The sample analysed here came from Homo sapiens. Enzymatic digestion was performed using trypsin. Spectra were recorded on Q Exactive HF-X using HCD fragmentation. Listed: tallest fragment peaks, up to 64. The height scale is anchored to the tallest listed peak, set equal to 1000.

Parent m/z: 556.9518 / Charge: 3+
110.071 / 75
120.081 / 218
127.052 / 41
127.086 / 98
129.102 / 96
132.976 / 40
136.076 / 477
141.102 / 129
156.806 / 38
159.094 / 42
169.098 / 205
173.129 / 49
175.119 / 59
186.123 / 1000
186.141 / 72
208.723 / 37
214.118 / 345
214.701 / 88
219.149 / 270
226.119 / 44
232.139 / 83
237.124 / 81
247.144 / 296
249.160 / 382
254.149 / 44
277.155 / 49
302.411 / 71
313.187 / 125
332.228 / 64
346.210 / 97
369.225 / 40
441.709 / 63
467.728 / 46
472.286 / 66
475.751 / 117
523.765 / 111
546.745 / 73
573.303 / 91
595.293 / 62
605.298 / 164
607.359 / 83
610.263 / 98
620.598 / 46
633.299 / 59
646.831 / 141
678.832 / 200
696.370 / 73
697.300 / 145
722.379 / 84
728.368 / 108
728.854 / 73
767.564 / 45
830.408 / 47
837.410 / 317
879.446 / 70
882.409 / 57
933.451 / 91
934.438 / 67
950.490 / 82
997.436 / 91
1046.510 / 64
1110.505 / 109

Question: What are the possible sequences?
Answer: NVVFVIDK(+57.02)SGSM(+15.99)SGR (0.90)

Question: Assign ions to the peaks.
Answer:
m/z 186.123: a2
m/z 214.118: b2
m/z 120.081: immonium F
m/z 678.832: y12++
m/z 605.298: y11++
m/z 697.300: y7
m/z 646.831: y12-CH4SO++
m/z 313.187: b3
m/z 728.368: y13++
m/z 610.263: y6
m/z 346.210: internal VVF
m/z 573.303: y11-CH4SO++
m/z 997.436: y9
m/z 232.139: y2
m/z 696.370: y13-CH4SO++
m/z 441.709: y8++
m/z 633.299: y7-CH4SO
m/z 175.119: y1
m/z 882.409: y8